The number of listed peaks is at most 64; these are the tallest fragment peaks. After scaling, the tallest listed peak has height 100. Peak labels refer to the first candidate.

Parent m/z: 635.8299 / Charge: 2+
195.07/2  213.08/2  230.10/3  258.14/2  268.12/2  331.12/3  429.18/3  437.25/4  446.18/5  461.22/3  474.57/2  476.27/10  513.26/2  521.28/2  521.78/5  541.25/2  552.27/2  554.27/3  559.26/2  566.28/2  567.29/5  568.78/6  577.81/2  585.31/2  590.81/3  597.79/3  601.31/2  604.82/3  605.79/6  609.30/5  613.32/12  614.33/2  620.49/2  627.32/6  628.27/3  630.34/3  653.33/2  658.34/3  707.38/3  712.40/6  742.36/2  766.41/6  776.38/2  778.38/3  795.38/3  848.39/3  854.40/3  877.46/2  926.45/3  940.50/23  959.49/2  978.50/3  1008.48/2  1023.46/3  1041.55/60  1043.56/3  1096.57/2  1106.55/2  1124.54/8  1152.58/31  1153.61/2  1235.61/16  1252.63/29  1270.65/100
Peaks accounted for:
476.27 y4
613.32 y5
712.40 y6
940.50 y8
1041.55 y9
521.28 y9²⁺
585.31 y10²⁺
446.18 b4
559.26 b5
658.34 b6
795.38 b7
1124.54 b10
258.14 y2-H2O
1152.58 y10-NH3
213.08 b2-NH3
541.25 b5-H2O
778.38 b7-NH3
978.50 b9-NH3
1106.55 b10-H2O
554.27 b10-NH3²⁺
630.34 a6
627.32 parent-NH3²⁺
1270.65 parent
437.25 int LVHS
Sequence: TQTDLVHSLEK (confidence 99%)
PTMs: none | Monoisotopic mass: 1269.6565 Da | Bond coverage: 8 of 10 | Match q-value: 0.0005 | Species: Periconia digitata | Observed mass: 1269.645 Da

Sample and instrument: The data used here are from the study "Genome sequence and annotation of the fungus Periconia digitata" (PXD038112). The sample analysed here came from Periconia digitata. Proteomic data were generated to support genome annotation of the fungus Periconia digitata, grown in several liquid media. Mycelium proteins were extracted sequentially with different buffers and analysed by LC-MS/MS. Conditions of this sample: strain: Y3 (CNCM I-4278); material: mycelium. The sample was digested using trypsin. Note that the instrument was timsTOF Pro.